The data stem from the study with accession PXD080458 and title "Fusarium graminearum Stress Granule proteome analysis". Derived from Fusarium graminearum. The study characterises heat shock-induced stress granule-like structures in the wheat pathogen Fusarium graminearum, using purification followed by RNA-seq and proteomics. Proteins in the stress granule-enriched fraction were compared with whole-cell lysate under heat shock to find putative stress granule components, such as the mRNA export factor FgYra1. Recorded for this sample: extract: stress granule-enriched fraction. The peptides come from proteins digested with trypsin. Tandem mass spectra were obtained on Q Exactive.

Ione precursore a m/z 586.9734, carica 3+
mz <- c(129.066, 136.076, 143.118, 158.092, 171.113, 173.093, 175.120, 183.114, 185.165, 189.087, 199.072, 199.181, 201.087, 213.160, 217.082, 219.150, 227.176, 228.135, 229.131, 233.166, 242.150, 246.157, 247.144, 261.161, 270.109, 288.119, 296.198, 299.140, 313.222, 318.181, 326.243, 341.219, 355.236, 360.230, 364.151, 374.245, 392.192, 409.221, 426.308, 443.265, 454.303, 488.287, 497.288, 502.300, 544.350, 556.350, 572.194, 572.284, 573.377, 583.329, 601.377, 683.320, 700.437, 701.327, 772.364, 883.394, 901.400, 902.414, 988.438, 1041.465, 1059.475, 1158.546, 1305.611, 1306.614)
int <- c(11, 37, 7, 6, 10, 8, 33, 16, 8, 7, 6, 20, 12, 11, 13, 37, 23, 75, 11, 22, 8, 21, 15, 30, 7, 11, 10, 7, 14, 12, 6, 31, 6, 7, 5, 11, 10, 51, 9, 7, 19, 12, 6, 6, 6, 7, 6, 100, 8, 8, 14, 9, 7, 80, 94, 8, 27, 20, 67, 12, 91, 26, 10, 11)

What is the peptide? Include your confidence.
1. GAVLLFVASEAEYYAR, probability 0.99

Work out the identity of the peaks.
129.07 [b2]; 136.08 [imm(Y)]; 143.12 [internal-AV-CO]; 158.09 [y1-NH3]; 171.11 [internal-AV]; 173.09 [internal-EA-CO]; 175.12 [y1]; 185.17 [internal-VL-CO]; 189.09 [internal-SE-CO]; 199.07 [internal-SE-H2O]; 199.18 [internal-LL-CO]; 201.09 [internal-EA]; 213.16 [internal-VL]; 217.08 [internal-SE]; 219.15 [internal-FV-CO]; 227.18 [internal-LL]; 228.14 [b3]; 229.13 [y2-NH3]; 233.17 [internal-LF-CO]; 246.16 [y2]; 247.14 [internal-FV]; 261.16 [internal-LF]; 270.11 [internal-ASE-H2O]; 288.12 [internal-ASE]; 313.22 [a4]; 318.18 [internal-FVA]; 326.24 [internal-VLL]; 341.22 [b4]; 360.23 [internal-LFV]; 364.15 [internal-AEY]; 374.25 [internal-LLF]; 392.19 [y3-NH3]; 409.22 [y3]; 426.31 [a5]; 454.30 [b5]; 572.28 [y4]; 573.38 [a6]; 601.38 [b6]; 683.32 [y5-H2O]; 700.44 [b7]; 701.33 [y5]; 772.36 [y6]; 883.39 [y7-H2O]; 901.40 [y7]; 988.44 [y8]; 1041.47 [y9-H2O]; 1059.48 [y9]; 1158.55 [y10]; 1305.61 [y11]; 1306.61 [y11 13C]

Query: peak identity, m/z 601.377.
m/z 601.377: b6, the first 6 residues (GAVLLF), charge 1+.

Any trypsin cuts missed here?
None.